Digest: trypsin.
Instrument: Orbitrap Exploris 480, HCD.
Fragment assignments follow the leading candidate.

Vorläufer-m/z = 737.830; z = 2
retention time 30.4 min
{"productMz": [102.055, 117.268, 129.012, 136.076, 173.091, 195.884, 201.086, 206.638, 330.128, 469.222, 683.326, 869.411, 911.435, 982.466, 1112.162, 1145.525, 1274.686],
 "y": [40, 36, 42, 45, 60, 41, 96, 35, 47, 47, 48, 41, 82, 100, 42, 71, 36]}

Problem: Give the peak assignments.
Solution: 469.222: y3 +MYR; 683.326: y5 +VD; 911.435: y7 +DL; 982.466: y8 +A; 1145.525: y9 +Y; 201.086: b2 +AE; 330.128: b3 +E; 173.091: a2; 102.055: immonium E; 136.076: immonium Y

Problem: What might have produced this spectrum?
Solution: AEEYADLVDMYR, very strong